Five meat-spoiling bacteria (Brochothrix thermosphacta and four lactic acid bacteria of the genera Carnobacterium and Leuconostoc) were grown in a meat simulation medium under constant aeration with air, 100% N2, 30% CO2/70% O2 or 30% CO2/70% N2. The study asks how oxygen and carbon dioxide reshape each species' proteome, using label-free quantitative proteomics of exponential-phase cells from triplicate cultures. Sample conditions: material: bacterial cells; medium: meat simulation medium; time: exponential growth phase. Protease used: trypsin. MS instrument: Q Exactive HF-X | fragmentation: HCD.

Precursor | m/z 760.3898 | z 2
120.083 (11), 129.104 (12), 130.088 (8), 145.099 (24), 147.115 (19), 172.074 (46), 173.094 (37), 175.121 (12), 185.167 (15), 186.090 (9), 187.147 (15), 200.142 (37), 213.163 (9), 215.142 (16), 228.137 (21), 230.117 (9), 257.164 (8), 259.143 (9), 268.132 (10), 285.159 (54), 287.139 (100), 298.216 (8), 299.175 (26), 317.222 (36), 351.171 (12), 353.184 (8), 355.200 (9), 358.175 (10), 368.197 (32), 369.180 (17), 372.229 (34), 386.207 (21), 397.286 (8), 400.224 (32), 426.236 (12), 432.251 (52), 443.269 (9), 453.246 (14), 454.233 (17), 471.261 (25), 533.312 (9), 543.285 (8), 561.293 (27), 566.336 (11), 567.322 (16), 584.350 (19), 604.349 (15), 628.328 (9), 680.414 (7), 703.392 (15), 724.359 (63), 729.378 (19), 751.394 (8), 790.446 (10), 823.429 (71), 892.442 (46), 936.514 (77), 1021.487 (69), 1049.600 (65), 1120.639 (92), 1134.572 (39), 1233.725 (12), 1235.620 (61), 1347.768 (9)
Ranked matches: {"NGLTIEYTN[Ammonia-loss]GLWR": "70%", "another sequence or form": "30%"}
Measured neutral mass: 1518.765 Da
Explained peaks:
120.083 11 unassigned
129.104 12 unassigned
130.088 8 unassigned
145.099 24 unassigned
147.115 19 unassigned
172.074 46 b2
173.094 37 unassigned
175.121 12 y1
185.167 15 unassigned
186.090 9 unassigned
187.147 15 unassigned
200.142 37 unassigned
213.163 9 unassigned
215.142 16 unassigned
228.137 21 unassigned
230.117 9 unassigned
257.164 8 a3
259.143 9 unassigned
268.132 10 b3-NH3
285.159 54 b3
287.139 100 unassigned
298.216 8 unassigned
299.175 26 unassigned
317.222 36 unassigned
351.171 12 unassigned
353.184 8 unassigned
355.200 9 unassigned
358.175 10 unassigned
368.197 32 b4-H2O
369.180 17 b4-NH3
372.229 34 unassigned
386.207 21 b4
397.286 8 unassigned
400.224 32 unassigned
426.236 12 unassigned
432.251 52 unassigned
443.269 9 unassigned
453.246 14 unassigned
454.233 17 unassigned
471.261 25 unassigned
533.312 9 unassigned
543.285 8 unassigned
561.293 27 unassigned
566.336 11 unassigned
567.322 16 unassigned
584.350 19 unassigned
604.349 15 unassigned
628.328 9 unassigned
680.414 7 unassigned
703.392 15 unassigned
724.359 63 unassigned
729.378 19 y6
751.394 8 unassigned
790.446 10 unassigned
823.429 71 unassigned
892.442 46 unassigned
936.514 77 unassigned
1021.487 69 y8
1049.600 65 unassigned
1120.639 92 unassigned
1134.572 39 y9
1233.725 12 unassigned
1235.620 61 y10
1347.768 9 unassigned